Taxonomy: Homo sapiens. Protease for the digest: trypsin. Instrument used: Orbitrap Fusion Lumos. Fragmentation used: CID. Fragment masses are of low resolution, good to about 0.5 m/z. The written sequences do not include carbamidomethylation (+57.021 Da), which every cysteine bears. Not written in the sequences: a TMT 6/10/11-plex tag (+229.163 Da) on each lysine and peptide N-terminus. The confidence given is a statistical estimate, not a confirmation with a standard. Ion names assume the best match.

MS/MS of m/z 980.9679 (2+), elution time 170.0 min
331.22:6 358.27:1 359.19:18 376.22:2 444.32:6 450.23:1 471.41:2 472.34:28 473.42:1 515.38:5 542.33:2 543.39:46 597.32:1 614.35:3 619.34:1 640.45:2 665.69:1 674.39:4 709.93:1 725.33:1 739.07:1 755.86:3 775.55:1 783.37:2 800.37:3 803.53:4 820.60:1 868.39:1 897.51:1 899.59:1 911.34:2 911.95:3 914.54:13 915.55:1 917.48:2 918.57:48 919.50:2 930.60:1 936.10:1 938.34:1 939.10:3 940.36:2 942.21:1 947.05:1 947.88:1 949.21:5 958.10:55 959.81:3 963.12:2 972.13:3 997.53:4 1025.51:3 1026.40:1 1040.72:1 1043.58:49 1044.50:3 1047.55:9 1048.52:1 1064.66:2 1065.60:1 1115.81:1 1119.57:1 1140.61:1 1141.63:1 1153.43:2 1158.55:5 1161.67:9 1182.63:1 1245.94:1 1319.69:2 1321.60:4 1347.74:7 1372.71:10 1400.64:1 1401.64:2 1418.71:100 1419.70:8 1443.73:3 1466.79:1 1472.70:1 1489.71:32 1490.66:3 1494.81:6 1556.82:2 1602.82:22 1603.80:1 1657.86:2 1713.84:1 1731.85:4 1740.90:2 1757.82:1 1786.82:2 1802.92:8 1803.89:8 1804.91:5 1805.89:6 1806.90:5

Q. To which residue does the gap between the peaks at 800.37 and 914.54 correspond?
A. The step is 114.17; asparagine (N) has residue mass 114.04 and matches it.

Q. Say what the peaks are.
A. 331.22 = a1, 359.19 = b1, 444.32 = a2, 472.34 = b2, 473.42 = b2 isotope, 515.38 = a3, 543.39 = b3, 614.35 = y4, 800.37 = y5, 803.53 = b5, 914.54 = y6, 915.55 = y6 isotope, 918.57 = b6, 919.50 = b6 isotope, 972.13 = p-H2O^2, 1025.51 = y7-H2O, 1026.40 = y7-H2O isotope, 1043.58 = y7, 1044.50 = y7 isotope, 1047.55 = b7, 1048.52 = b7 isotope, 1158.55 = y8, 1161.67 = b8, 1319.69 = a9, 1321.60 = y9, 1347.74 = b9, 1401.64 = y10-NH3, 1418.71 = y10, 1419.70 = y10 isotope, 1489.71 = y11, 1490.66 = y11 isotope, 1494.81 = b10, 1602.82 = y12, 1603.80 = y12 isotope, 1786.82 = b12

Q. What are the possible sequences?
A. ELAPYDENWFYT(fo)R, 90%

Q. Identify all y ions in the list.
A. y4, y5, y6, y7, y8, y9, y10, y11 and y12.